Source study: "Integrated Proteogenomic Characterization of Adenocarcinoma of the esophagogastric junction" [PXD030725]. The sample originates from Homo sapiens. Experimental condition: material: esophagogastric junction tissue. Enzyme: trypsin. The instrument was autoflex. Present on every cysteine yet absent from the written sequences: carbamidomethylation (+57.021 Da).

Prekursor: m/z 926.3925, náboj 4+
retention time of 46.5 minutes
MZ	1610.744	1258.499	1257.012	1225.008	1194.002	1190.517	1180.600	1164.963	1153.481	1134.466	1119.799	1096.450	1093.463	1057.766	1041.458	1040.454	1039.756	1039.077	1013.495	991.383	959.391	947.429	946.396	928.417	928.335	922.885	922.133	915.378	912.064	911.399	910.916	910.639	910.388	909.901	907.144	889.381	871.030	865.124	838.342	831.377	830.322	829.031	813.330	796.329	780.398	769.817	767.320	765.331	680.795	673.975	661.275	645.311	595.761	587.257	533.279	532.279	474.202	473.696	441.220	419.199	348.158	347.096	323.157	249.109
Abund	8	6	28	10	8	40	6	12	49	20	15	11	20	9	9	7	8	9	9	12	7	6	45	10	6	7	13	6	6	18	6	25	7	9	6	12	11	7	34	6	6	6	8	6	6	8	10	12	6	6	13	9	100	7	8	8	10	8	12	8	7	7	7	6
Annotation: 441.220: y3 +HER, 645.311: y5 +GF, 323.157: y5^2+, 889.381: y7 +DE, 946.396: y8 +G, 473.696: y8^2+, 1093.463: y9 +F, 1190.517: y10 +P, 595.761: y10^2+, 959.391: y23^3+, 1057.766: y26^3+ +GTH, 348.158: b3 +M(ox)VT, 419.199: b4 +A, 532.279: b5 +L, 1013.495: b9, 910.916: b15^2+, 1040.454: b17^2+ +CV, 1257.012: b21^2+, 838.342: b21^3+, 1039.077: b27^3+, 587.257: y10-17^2+, 910.388: precursor-64^4+, 922.133: precursor-17^4+, 910.639: precursor-64^4+ 13C
Likeliest peptide: M(ox)VTALGTHWHPEHFCCVSCGEPFGDEGFHER (90%)
PTMs: oxidation on M1 | Precursor error: +2.0 ppm | Matched intensity: 53% | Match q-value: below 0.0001 | Species: Homo sapiens | Measured neutral mass: 3701.541 Da